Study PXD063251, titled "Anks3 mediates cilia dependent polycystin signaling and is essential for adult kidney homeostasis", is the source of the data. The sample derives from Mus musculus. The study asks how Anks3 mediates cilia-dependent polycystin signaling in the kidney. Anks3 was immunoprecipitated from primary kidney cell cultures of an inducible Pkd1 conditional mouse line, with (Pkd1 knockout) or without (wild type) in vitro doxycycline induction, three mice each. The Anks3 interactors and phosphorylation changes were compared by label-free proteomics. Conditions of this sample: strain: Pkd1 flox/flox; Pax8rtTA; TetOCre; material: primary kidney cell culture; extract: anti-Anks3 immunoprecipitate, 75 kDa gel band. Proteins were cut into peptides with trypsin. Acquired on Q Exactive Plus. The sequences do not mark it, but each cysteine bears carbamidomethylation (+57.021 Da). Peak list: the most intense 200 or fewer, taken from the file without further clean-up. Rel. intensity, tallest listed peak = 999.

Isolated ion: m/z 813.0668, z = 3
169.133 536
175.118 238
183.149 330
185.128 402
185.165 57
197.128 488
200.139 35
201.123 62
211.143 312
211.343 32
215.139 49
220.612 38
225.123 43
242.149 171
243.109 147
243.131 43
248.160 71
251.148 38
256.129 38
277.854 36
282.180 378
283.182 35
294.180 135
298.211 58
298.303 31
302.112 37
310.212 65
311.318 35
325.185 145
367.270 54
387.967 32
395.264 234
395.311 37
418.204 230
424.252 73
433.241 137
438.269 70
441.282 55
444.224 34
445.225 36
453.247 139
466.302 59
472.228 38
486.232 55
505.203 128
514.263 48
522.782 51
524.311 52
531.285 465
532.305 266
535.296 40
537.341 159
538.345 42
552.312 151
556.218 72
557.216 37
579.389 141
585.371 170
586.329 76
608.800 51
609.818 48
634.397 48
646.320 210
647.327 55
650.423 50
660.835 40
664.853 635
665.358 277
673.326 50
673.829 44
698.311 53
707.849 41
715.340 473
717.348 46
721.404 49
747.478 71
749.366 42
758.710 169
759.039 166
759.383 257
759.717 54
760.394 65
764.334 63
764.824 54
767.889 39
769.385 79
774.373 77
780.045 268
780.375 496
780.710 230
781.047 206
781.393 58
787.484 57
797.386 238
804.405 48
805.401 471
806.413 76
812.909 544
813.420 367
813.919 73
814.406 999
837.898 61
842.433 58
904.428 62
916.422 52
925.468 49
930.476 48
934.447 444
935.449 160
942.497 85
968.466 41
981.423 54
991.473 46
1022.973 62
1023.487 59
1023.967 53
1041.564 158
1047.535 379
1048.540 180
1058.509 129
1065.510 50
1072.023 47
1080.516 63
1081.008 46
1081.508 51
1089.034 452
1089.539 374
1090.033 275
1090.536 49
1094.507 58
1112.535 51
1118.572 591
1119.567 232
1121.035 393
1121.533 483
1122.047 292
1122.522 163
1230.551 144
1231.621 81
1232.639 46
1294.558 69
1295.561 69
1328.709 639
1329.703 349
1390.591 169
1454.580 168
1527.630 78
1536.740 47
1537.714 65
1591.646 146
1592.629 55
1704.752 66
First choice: VPPVLQVLHCGDESM(+15.99)LDIGGER (firm)
Modifications: oxidation on M15; Chemical formula: C103H169N29O35S2; Error: +0.3 ppm; Intensity explained: 34%; Backbone bonds with an ion: 14 of 21; Source protein: Probable ATP-dependent RNA helicase DDX41 (Ddx41, Q91VN6); Protein positions: 559-580; Neutral mass: 2436.179 Da; Order not shown by the fragments: L5-Q6, G11-D12, E13-L16, G19-E21
Fragment assignments: 169.133 a2; 175.118 y1; 197.128 b2; 294.180 b3; 310.212 internal PVL; 418.204 y4; 438.269 internal PVLQ; 514.263 y5-NH3; 531.285 y5; 537.341 internal PVLQV; 538.345 internal PVLQV M+1; 634.397 b6; 646.320 y6; 647.327 y6 M+1; 650.423 internal PVLQVL; 715.340 y19 3+; 780.045 y21 3+; 780.375 y21 3+ M+1; 780.710 y21 3+ M+2; 781.047 y21 3+ M+3; 842.433 y8-CH4SO; 1022.973 y18 2+; 1058.509 b20-H2O 2+; 1089.034 y20-CH4SO 2+; 1089.539 y20-CH4SO 2+ M+1; 1090.033 y20-CH4SO 2+ M+2; 1090.536 y20-CH4SO 2+ M+3; 1112.535 y20-NH3 2+; 1121.035 y20 2+; 1121.533 y20 2+ M+1; 1122.522 y10; 1230.551 y12-CH4SO; 1294.558 y12; 1295.561 y12 M+1; 1390.591 y13-CH4SO; 1454.580 y13; 1591.646 y14; 1704.752 y15